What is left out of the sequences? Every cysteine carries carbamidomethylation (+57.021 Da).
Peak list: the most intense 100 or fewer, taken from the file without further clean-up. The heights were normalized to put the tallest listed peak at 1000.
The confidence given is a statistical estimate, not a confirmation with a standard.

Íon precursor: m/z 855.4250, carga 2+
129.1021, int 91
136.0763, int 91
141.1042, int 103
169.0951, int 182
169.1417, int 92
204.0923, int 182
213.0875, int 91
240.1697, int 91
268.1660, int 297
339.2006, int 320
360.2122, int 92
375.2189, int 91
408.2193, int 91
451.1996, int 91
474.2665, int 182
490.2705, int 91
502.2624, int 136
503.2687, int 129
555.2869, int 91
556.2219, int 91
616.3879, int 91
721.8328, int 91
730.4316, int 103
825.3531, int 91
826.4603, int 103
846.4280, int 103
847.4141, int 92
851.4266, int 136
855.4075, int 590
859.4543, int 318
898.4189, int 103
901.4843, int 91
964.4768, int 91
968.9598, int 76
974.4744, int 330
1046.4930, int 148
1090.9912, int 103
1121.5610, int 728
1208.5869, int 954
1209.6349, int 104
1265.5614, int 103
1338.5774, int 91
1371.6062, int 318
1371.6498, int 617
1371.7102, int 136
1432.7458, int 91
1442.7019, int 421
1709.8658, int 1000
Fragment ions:
y5 616.3879
y6 +N 730.4316
y7 +E 859.4543
y8 +D 974.4744
y9 +F 1121.5610
y10 +S 1208.5869
y11 +Y 1371.6498
y12 +A 1442.7019
y12²⁺ 721.8328
b2 +AP 169.0951
b3 +V 268.1660
b4 +A 339.2006
b5 +Y 502.2624
a2 141.1042
a3 240.1697
a5 474.2665
precursor-H2O²⁺ 846.4280
imm Y 136.0763
Best candidate: APVAYSFDENLQTVR (confidence 0.99)
Chemical formula: C76H116N20O25 | Intensity explained: 52% | Bonds covered: 9 of 14 | Protein: Glycosyl hydrolase, family 31 (X801_01528, A0A1S8X760) | Species: Opisthorchis viverrini

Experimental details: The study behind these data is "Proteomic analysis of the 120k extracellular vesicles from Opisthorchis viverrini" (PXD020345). Species sampled: Opisthorchis viverrini. Conditions of this sample: material: 120k extracellular vesicles from adult worm excretory/secretory products; medium: RPMI 1640 with 1% glucose; fraction: gel slice 1. The enzyme used for digestion was trypsin. Spectra from TripleTOF 6600.